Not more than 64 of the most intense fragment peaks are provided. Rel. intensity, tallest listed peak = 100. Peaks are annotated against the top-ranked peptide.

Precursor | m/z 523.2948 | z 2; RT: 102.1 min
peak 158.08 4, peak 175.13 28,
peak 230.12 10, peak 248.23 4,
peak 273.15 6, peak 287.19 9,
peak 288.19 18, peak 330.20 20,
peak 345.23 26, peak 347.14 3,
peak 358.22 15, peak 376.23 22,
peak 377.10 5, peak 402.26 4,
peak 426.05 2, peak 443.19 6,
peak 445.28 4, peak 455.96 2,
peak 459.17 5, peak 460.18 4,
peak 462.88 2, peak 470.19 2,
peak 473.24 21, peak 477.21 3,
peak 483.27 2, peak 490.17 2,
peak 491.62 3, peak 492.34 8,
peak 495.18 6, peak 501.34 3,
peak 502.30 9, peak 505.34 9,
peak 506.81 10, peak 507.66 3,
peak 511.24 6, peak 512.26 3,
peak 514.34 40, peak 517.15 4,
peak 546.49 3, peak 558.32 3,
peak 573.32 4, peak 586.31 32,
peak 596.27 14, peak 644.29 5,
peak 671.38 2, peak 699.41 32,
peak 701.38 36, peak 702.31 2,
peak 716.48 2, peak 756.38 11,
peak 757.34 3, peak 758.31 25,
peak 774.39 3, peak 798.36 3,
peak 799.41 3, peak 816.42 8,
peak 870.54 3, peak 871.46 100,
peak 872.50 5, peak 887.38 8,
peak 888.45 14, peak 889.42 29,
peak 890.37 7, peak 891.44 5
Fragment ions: y1 at 175.13, y3 at 347.14, y5 at 573.32, y5++ at 287.19, y6 at 644.29, y7 at 701.38, b1 at 345.23, b2 at 402.26, b3 at 473.24, b4 at 586.31, b5 at 699.41, b6 at 756.38, b7 at 871.46, y1-NH3 at 158.08, y2-NH3 at 273.15, y3-NH3 at 330.20, y4-NH3 at 443.19, a3 at 445.28, a4 at 558.32, a5 at 671.38, parent-H2O++ at 514.34, y7 13C at 702.31, b6 13C at 757.34, b7 13C at 872.50
Best candidate: [TMT6plex]-DGALLGDR
Estimated confidence: 0.99
Calculated monoisotopic mass: 1044.5767 Da
Intensity explained: 58%
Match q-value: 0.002
Taxon: Rattus norvegicus
Termini: one end was not made by the enzyme

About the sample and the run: The analysed material came from Rattus norvegicus. Sample details: strain: Han Wistar (RjHan:WI); time: 12 weeks on diet; diet: CDAA and CSAA animals mixed in one TMT plex. Peptides were produced with trypsin as the protease. Fragmentation was carried out by CID, with Orbitrap Fusion Lumos as the instrument. Low-resolution MS/MS; allow 0.5 m/z on fragment masses.